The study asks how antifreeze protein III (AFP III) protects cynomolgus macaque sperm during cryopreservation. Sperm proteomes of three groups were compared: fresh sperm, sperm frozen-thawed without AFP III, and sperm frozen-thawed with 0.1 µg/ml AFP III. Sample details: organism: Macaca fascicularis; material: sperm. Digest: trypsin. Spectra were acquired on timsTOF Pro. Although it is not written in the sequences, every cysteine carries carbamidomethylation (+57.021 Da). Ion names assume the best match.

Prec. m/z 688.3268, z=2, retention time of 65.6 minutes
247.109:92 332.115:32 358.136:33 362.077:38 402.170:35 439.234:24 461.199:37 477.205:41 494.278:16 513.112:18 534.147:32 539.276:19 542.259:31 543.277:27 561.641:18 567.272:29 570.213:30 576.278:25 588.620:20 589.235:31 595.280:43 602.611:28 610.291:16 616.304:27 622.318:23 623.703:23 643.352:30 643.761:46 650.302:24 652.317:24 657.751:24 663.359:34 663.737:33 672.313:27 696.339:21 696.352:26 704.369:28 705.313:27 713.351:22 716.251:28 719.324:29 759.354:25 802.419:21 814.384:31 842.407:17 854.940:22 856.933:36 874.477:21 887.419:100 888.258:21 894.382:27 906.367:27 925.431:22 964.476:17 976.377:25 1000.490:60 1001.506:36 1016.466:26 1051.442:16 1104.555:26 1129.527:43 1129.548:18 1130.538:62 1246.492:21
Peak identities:
y(2) +PM 247.109
b(8) 759.354
b(10) +AG 887.419
b(11) +L 1000.490
b(12) +E 1129.548
y(3)-H2O 358.136
Candidate: EPALGGSFAGLEPM
Conf.: tentative
Alternative assignments: none close